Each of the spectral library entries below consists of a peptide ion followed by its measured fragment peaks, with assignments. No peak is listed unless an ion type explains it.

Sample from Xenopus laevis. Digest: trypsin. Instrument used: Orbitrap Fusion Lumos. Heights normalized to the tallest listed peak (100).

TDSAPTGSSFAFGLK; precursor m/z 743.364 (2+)
129.102 7 y1-H2O+
130.085 3 y1-NH3+
147.113 9 y1+
159.077 5 int(SA)
171.112 8 int(GL)
189.087 9 a2+
199.107 13 int(PT)
217.081 42 b2+
286.103 57 b3-H2O+
304.114 33 b3+
317.219 7 y3+
357.140 22 b4-H2O+
375.152 7 b4+
464.287 11 y4+
535.324 6 y5+
547.289 6 y11-H2O++
556.292 41 y11++
682.389 5 y6+
769.429 5 y7+
856.455 9 y8+
913.474 21 y9+
1014.520 27 y10+
1093.562 10 y11-H2O+
1111.574 100 y11+
Certainty: high

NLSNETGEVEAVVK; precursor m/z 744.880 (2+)
129.102 5 y1-H2O+
130.086 10 y1-NH3+
147.113 10 y1+
200.139 100 a2+
202.082 8 int(SN)
211.107 6 b2-NH3+
228.135 42 b2+
246.181 11 y2+
297.157 7 b3-H2O+
315.167 8 b3+
331.123 4 int(SNE)
345.250 6 y3+
411.197 3 b4-H2O+
416.288 9 y4+
530.257 3 a5+
541.225 3 b5-NH3+
545.331 8 y5+
558.253 5 b5+
644.400 10 y6+
736.364 3 p-NH3++
773.439 4 y7+
830.462 26 y8+
931.508 30 y9+
1042.532 3 y10-H2O+
1060.552 14 y10+
1174.594 16 y11+
1243.609 3 y12-H2O+
1244.596 4 y12-NH3+
1261.625 37 y12+
Certainty: high

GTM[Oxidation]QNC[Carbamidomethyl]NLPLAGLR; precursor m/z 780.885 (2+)
175.118 14 y1+
345.224 44 y3+
416.263 29 y4+
626.398 100 y6+
1013.553 27 y9+
1127.593 31 y10+
1255.645 25 y11+
Certainty: high